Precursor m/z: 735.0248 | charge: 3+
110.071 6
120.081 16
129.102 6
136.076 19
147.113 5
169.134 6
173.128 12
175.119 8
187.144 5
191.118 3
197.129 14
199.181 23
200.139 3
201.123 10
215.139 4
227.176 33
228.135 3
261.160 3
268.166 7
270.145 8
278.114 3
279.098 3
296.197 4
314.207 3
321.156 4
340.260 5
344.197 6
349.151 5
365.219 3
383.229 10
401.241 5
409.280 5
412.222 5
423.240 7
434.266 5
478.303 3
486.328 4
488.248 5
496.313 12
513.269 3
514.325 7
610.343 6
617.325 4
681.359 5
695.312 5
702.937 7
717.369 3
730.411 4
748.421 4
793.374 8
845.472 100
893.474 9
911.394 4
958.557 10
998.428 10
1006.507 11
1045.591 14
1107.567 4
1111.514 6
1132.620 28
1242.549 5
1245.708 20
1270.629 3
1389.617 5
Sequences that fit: {"LTAFGQPVFMISGNHDSPER": "90%"}
PTMs: none; Mass error: -0.1 ppm; Intensity explained: 18%; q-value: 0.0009; Protein's organism: Dehalobacter restrictus; Residues the ladder does not order: L1-T2, A3-Q6, P7-V8, G13-D16, S17-E19
Annotated peaks: {"175.119": "y1+", "488.248": "y4+", "911.394": "y8+", "998.428": "y9+", "1111.514": "y10+", "1242.549": "y11+", "1389.617": "y12+", "695.312": "y12++", "793.374": "y14++", "215.139": "b2+", "197.129": "b2-H2O+", "268.166": "b3-H2O+", "187.144": "a2+", "110.071": "H immonium", "120.081": "F immonium"}

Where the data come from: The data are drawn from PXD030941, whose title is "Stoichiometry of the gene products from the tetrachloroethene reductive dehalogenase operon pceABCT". The biological source of the sample is Dehalobacter restrictus. Sonication lysis, ultracentrifugation into soluble and membrane fractions, RapiGest, reduction/alkylation, Trypsin/LysC digestion, C18 stage tip; nanoLC C18 150 min gradient on Orbitrap Exploris 480, DDA top10 HCD. Proteins were subjected to digestion with trypsin. Fragmentation was carried out by HCD, with Orbitrap Exploris 480 as the instrument.